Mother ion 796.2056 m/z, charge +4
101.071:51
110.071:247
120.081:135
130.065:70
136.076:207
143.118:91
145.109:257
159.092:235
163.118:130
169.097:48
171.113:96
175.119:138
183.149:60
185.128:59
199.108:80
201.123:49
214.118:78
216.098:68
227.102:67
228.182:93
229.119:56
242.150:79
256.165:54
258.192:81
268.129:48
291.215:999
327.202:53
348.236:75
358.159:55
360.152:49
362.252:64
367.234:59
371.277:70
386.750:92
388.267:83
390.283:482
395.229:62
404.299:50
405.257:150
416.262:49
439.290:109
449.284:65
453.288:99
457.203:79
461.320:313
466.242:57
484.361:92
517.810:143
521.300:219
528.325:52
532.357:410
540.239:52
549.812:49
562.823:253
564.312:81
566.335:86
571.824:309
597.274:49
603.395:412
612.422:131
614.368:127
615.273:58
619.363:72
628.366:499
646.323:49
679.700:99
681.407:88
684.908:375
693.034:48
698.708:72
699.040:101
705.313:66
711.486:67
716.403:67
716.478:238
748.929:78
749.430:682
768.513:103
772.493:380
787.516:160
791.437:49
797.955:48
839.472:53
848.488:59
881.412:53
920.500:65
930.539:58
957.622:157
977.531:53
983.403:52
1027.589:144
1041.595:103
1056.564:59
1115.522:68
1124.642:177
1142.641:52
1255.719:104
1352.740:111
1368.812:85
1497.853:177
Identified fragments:
- y1 +K[iTRAQ4plex], 291.215
- y2 +V, 390.283
- y3 +A, 461.320
- y4 +A, 532.357
- y5 +A, 603.395
- y6 +L, 716.478
- y7 +A, 787.516
- y9 +GL, 957.622
- b5, 772.493
- b5++, 386.750
- b8 +PGD, 1041.595
- b8++, 521.300
- b9 +T, 1142.641
- b9++, 571.824
- b10 +I, 1255.719
- b10++, 628.366
- b11 +I, 1368.812
- b11++, 684.908
- b12 +E, 1497.853
- b12++, 749.430
- b13++ +P, 797.955
- b14++ +T, 848.488
- b16++ +SG, 920.500
- b17++ +N, 977.531
- b19++ +TG, 1056.564
- b9-H2O++, 562.823
- b10-H2O++, 619.363
- b14-H2O++, 839.472
- b26-NH3++, 1352.740
- int(GI-CO), 143.118
- int(GI), 171.113
- int(LA), 185.128
- int(PT), 199.108
- int(AAA), 214.118
- int(NT), 216.098
- int(EP), 227.102
- int(GLA), 242.150
- int(ALA), 256.165
- int(ALAA), 327.202
- int(TSGN), 360.152
- int(PTSGN), 457.203
- intact tag, 145.109
Hits:
* [iTRAQ4plex]-AGNLK[iTRAQ4plex]PGDTIIEPTSGNTGIGLALAAAVK[iTRAQ4plex] (very high, 99%)
Modified residues: an iTRAQ 4-plex tag on the N-terminus, an iTRAQ 4-plex tag on K5 and an iTRAQ 4-plex tag on K29
Chemical formula: C132[13C]9H241N36[15N]3O43
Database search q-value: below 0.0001
From protein: Cystathionine beta-synthase (Cbs, Q91WT9)
Location: 130-158

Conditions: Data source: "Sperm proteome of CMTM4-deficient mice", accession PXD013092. Sample: Mus musculus. The sample: material: sperm; itraq mix: Cmtm4 knockout and wild type. Protein cleavage by trypsin. The experiment used Q Exactive as its mass spectrometer.